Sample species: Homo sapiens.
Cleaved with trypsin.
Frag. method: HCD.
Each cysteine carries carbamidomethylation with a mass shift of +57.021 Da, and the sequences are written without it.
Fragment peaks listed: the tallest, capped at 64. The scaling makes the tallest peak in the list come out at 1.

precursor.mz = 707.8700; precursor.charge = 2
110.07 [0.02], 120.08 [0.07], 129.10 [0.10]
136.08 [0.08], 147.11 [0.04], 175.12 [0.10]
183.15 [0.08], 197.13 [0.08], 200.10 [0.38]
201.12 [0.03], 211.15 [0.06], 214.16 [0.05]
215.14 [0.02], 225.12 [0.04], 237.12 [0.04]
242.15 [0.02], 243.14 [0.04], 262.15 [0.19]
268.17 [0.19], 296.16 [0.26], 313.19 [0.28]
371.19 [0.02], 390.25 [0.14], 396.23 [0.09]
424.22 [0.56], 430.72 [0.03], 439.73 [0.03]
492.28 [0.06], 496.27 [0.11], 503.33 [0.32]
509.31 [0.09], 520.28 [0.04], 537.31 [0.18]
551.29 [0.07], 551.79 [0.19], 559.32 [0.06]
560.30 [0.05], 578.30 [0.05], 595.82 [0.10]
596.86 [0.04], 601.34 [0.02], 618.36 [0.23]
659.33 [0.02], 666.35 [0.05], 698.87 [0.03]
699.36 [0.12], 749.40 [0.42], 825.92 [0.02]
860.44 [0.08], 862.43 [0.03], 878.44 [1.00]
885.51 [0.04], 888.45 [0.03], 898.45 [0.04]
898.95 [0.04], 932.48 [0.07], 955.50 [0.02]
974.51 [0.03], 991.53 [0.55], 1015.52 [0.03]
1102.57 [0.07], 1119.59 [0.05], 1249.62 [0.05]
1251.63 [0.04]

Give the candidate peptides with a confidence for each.
[-17.0265]-QLAQIEMDLKSR
Probability: 90%

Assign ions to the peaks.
[(175.12, "y1"), (197.13, "a2"), (200.10, "int AQ"), (214.16, "int QI-CO"), (215.14, "int IE-CO"), (225.12, "b2"), (242.15, "int QI"), (243.14, "int IE"), (262.15, "y2"), (268.17, "a3"), (296.16, "b3"), (313.19, "int LAQ"), (371.19, "int QIE"), (390.25, "y3"), (396.23, "a4"), (424.22, "b4"), (430.72, "y7-H2O++"), (439.73, "y7++"), (496.27, "y8++"), (503.33, "y4"), (509.31, "a5"), (520.28, "b5-NH3"), (537.31, "b5"), (551.29, "y9-H2O++"), (551.79, "y9-NH3++"), (560.30, "y9++"), (595.82, "y10++"), (601.34, "y5-NH3"), (618.36, "y5"), (666.35, "b6"), (698.87, "prec-H2O++"), (699.36, "prec-NH3++"), (749.40, "y6"), (860.44, "y7-H2O"), (878.44, "y7"), (991.53, "y8"), (1102.57, "y9-NH3"), (1119.59, "y9")]

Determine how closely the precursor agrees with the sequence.
That is an error of -2.2 ppm, since the calculated m/z is 707.8716.

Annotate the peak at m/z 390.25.
The m/z 390.25 peak is y3, meaning the last 3 residues (KSR), charge 1+.

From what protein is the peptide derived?
V-type proton ATPase subunit C 2 (ATP6V1C2, Q8NEY4), residues 127 to 138.